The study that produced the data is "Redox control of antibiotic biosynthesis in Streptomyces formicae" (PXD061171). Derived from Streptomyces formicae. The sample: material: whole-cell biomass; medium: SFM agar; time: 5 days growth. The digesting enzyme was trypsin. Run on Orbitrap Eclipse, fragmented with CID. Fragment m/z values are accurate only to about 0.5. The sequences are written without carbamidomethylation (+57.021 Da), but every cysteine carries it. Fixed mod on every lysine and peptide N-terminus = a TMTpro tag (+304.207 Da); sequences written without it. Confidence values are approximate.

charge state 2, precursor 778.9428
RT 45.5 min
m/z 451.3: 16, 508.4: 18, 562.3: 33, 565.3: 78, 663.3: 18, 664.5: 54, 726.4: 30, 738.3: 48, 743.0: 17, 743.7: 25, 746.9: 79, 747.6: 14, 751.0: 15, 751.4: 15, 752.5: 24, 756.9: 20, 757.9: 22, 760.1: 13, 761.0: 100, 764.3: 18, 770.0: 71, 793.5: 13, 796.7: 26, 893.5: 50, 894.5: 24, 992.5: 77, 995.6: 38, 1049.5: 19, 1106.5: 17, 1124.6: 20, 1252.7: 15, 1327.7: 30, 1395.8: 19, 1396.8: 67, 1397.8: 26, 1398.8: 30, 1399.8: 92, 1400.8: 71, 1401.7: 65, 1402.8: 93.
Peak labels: 451.3 = y1 | 508.4 = y2 | 565.3 = y3 | 664.5 = y4 | 793.5 = y5 | 894.5 = y6 | 995.6 = y7 | 1124.6 = y8 | 562.3 = b3 | 663.3 = b4 | 764.3 = b5 | 893.5 = b6 | 992.5 = b7 | 1049.5 = b8 | 1106.5 = b9 | 770.0 = precursor-H2O 2+
Top candidate: GAETTEVGGK - very high, 99%
Mods: only the fixed ones | Elemental formula: C54[13C]14H115N13[15N]4O23 | Monoisotopic mass: 1555.8703 Da | Error: +0.5 ppm | Cleavages seen: 8 of 9 | Source protein: Putative secreted protein (KY5_2805, A0A291Q8M6) | Protein's organism: Streptomyces formicae | Stretches of unproven order: G1-A2